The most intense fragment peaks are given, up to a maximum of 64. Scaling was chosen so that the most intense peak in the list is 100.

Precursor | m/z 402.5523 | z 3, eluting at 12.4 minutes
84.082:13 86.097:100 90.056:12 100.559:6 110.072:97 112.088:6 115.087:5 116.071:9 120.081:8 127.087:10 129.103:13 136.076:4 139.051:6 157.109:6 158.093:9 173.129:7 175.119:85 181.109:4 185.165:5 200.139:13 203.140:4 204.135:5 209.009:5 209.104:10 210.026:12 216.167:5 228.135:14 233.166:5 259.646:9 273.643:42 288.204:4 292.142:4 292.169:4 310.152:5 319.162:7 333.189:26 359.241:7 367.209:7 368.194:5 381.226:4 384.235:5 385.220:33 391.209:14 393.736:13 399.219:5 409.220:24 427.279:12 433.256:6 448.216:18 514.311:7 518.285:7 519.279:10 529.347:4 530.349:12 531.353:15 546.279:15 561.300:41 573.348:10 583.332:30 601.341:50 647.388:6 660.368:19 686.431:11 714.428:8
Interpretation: HATVHVLDASR, 99%
Chemical formula: C51H84N18O16; Explained intensity: 56%; Cleavages seen: 8 of 10; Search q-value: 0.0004; Organism: Candidatus Nitrospira; Precursor neutral mass: 1204.635 Da
Peak labels: 86.097 imm L/I; 110.072 imm H; 112.088 imm R-NH3; 157.109 y1-H2O; 158.093 y1-NH3; 175.119 y1; 181.109 a2; 209.104 b2; 273.643 b5++; 292.142 b3-H2O; 310.152 b3; 333.189 y3; 381.226 a4; 391.209 b4-H2O; 399.219 y7++; 409.220 b4; 448.216 y4; 518.285 a5; 546.279 b5; 561.300 y5; 660.368 y6

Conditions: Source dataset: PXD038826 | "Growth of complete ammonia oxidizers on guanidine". Species of origin: Candidatus Nitrospira inopinata. Enzyme: trypsin. Fragmentation was carried out by HCD, with Q Exactive HF as the instrument.